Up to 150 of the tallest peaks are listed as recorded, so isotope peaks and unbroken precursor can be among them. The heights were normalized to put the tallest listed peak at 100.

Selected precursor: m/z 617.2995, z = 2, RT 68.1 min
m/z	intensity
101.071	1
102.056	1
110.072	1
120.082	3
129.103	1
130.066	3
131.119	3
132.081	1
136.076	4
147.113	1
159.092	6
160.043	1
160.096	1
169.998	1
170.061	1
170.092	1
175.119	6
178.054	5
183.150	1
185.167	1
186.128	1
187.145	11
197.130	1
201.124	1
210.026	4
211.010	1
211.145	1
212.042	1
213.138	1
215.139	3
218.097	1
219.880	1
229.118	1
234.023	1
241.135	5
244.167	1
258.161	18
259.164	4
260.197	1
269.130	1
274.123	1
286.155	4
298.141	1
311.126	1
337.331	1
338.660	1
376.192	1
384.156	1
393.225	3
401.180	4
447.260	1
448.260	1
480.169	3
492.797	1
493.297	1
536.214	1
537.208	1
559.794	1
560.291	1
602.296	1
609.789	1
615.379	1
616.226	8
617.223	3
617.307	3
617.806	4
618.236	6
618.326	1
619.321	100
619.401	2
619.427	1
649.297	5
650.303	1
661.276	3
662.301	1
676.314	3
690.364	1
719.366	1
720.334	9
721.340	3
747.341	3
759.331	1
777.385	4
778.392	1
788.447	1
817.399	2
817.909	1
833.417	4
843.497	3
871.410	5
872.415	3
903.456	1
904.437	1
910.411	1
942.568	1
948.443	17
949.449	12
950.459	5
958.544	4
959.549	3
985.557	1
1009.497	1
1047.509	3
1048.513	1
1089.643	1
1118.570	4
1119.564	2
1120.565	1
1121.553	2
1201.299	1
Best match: WVDIALECER
Probability correct: 99%
Theoretical neutral mass: 1232.5860 Da; Matched intensity: 28%; Neutral mass: 1232.584 Da; Residues the ladder does not order: E7-E9
Annotation: 175.119 [y(1)]; 536.214 [y(4)]; 649.297 [y(5)]; 720.334 [y(6)]; 833.417 [y(7)]; 948.443 [y(8)]; 1047.509 [y(9)]; 286.155 [b(2)]; 401.180 [b(3)]; 258.161 [a(2)]; 102.056 [imm. E]; 159.092 [imm. W]; 160.096 [imm. W isotope]; 259.164 [a(2) isotope]; 650.303 [y(5) isotope]; 721.340 [y(6) isotope]; 949.449 [y(8) isotope]; 950.459 [y(8) 2nd isotope]; 1048.513 [y(9) isotope]

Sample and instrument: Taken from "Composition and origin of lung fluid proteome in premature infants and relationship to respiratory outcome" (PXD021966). The sample comes from Homo sapiens. Recorded for this sample: material: tracheal aspirate; clinical group: intubated premature infant with lung injury. The proteins were cleaved with trypsin. Fragmentation: HCD; instrument: Q Exactive.